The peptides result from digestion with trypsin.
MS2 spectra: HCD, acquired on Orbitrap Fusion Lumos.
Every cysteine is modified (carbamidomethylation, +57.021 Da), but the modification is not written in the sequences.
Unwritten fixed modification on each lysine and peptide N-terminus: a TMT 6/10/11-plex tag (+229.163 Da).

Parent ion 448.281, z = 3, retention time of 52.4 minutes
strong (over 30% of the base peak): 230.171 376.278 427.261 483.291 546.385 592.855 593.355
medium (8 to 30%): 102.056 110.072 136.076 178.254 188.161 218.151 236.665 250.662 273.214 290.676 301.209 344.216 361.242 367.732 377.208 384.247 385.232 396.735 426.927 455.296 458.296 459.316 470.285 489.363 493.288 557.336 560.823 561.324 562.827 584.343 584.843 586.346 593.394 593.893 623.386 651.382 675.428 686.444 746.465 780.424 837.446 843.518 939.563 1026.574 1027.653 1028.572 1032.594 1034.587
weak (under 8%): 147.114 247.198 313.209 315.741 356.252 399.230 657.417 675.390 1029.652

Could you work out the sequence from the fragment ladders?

The precursor appears at m/z 448.281 with charge 3+; its neutral mass is 1341.821 Da.

Stepping through the y ions from the C-terminus, beginning from water plus a proton (19.018):
y1 376.278: +357.260 = K(+229.16)
y2 489.363: +113.085 = L/I
y3 546.385: +57.022 = G
y4 675.428: +129.043 = E
y5 746.465: +71.037 = A
y6 843.518: +97.053 = P
What is left from the last y ion to MH+: 499.31 = tentatively N + R, after taking off the terminal +229.16, order unknown

Result: [499.31]PAEGLK, incomplete where a mass is shown. Each L may be isoleucine.

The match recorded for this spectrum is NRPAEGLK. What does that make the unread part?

499.31 Da is [TMT6plex]-NR, whose residues add up to 499.307.
Whole peptide: calculated 1341.813 Da, measured 1341.821.

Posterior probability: 0.99
Marked peaks: y1 376.278; y2 489.363; y3 546.385; y4 675.428; y5 746.465; y6 843.518; b1 344.216; b2^2 250.662; b5^2 399.230; y4-H2O 657.417; b2-NH3 483.291; b3-NH3^2 290.676; b4-NH3 651.382; b5-NH3 780.424; b6-NH3 837.446; immonium E 102.056; intact tag 230.171